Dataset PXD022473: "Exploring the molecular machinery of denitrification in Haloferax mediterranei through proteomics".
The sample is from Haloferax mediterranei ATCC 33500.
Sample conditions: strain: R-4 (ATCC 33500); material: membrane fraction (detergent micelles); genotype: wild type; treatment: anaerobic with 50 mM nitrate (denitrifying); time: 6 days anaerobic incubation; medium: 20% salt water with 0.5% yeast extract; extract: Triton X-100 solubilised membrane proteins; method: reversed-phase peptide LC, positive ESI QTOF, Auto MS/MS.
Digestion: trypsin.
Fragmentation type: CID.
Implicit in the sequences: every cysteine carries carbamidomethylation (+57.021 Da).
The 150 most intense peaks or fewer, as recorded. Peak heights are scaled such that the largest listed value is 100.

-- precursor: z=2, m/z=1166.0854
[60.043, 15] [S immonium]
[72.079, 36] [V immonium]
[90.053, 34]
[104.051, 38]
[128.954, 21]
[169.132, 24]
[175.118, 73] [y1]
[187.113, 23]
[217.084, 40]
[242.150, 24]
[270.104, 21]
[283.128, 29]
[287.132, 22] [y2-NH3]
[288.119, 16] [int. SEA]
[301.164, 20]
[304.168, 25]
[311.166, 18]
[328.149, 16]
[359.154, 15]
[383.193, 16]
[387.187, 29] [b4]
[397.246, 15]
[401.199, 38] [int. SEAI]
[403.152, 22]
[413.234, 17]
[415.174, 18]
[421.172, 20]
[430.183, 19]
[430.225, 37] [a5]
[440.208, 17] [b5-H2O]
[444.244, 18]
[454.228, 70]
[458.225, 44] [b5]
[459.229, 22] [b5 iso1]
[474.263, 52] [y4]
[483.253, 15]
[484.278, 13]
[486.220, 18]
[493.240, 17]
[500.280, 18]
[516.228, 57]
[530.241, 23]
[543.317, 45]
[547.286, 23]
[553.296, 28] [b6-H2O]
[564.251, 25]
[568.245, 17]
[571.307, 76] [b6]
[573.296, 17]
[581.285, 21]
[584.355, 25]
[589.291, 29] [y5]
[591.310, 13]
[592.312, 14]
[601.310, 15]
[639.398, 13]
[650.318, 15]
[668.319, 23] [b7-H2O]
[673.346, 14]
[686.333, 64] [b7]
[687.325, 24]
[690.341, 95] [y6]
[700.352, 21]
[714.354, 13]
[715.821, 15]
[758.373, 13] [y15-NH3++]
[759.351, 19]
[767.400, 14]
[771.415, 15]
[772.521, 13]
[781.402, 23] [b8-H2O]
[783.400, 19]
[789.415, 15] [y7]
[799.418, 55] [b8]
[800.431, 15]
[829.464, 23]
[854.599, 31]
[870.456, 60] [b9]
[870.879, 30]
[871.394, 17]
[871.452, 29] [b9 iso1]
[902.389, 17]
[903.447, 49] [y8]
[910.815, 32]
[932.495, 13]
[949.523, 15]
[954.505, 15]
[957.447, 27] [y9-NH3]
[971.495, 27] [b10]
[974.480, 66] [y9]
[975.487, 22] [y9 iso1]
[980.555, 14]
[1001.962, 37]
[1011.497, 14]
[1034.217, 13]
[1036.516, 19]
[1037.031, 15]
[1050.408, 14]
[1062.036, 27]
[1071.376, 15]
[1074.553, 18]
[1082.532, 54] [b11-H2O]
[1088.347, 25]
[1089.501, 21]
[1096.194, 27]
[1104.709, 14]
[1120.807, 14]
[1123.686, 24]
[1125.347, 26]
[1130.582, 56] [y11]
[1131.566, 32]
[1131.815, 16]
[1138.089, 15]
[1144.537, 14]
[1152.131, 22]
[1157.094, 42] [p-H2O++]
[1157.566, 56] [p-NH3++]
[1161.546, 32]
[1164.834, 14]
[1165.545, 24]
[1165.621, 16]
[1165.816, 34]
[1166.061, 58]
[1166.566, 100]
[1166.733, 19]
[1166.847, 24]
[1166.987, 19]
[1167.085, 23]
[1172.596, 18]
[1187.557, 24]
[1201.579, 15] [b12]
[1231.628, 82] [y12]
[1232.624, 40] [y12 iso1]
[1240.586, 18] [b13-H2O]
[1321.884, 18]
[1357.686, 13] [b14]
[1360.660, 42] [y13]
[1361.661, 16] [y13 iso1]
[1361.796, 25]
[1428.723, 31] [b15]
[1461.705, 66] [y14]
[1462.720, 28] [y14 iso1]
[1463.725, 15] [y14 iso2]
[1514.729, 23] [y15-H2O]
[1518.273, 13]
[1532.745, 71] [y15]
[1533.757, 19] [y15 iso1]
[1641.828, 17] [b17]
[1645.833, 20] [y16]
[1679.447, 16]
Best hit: AVSEAIDIATETGVANVTDAVER
Match probability: 99%
PTMs: none | Formula: C97H163N27O39 | Calculated mass: 2330.1601 Da | Precursor error: -1.7 ppm | Matched intensity: 45% | Species: Haloferax mediterranei | Precursor neutral mass: 2330.156 Da